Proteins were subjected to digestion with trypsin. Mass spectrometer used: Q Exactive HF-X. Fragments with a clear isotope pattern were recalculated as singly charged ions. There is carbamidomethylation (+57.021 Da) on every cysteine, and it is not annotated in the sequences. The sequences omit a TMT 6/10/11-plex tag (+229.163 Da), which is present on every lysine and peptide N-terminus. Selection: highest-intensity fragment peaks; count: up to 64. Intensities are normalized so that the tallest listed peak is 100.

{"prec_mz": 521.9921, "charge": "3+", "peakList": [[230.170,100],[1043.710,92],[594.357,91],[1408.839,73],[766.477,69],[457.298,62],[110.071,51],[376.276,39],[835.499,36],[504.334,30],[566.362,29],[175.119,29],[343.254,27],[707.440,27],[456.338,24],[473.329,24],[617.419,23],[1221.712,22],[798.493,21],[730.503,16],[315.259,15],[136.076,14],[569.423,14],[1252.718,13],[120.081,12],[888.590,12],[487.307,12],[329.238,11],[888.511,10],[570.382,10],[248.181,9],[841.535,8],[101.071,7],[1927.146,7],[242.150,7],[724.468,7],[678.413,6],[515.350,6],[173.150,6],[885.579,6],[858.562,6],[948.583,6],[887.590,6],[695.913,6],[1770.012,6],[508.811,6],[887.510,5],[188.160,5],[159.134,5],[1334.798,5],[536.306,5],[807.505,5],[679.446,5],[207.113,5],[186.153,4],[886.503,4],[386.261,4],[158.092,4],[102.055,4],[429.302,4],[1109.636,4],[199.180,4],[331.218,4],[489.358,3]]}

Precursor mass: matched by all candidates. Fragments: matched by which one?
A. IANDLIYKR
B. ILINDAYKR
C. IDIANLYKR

It is B, ILINDAYKR. Looking at matched b and y ions, we get 3 for A, 7 for B and 3 for C.

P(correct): 0.99
Fragment assignments:
* 136.076 = imm Y
* 158.092 = y1-NH3
* 175.119 = y1
* 230.170 = tag ion
* 315.259 = a1
* 343.254 = b1
* 456.338 = b2
* 515.350 = y2-NH3
* 569.423 = b3
* 678.413 = y3-NH3
* 766.477 = y4
* 798.493 = b5
* 1221.712 = y8